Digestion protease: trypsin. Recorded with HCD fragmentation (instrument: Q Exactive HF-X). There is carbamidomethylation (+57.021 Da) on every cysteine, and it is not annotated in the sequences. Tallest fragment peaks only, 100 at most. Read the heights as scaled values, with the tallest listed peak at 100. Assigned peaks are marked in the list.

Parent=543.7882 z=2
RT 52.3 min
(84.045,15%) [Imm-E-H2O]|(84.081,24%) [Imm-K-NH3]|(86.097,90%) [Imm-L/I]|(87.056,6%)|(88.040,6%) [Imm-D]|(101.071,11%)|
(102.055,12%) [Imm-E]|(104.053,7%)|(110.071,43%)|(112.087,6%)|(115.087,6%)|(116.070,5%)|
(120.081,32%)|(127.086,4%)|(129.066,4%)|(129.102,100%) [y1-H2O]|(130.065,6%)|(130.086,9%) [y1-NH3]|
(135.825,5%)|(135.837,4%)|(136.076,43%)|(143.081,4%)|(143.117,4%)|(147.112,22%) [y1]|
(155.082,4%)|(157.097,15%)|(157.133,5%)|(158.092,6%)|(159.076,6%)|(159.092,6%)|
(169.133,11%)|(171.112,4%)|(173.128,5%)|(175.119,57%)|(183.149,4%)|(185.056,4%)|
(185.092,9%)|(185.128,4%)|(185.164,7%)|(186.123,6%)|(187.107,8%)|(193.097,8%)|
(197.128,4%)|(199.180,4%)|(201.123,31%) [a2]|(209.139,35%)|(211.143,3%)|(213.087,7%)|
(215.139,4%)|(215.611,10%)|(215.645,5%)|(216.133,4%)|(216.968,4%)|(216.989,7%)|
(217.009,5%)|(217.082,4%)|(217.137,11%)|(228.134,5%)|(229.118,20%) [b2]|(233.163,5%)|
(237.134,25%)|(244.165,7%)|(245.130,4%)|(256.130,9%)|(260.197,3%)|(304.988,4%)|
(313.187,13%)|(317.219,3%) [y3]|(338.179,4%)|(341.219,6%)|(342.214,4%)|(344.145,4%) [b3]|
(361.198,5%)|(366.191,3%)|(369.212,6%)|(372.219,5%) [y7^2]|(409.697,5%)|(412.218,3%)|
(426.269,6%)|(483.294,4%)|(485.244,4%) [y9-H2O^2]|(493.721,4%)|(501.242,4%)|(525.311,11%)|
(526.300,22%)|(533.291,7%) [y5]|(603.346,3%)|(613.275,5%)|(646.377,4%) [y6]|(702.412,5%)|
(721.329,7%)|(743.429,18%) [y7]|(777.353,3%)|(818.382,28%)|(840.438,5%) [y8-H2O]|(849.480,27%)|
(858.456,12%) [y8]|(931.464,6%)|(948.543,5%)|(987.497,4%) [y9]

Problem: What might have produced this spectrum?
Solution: VEDPLSEAVK (99%)
Likely also present: GVDDPSKLPGYYYR/3 at m/z 543.94, with 157.097 = b2, 175.119 = y1, 338.179 = y2, 501.242 = y3, 721.329 = y5, 818.382 = y6, 931.464 = y7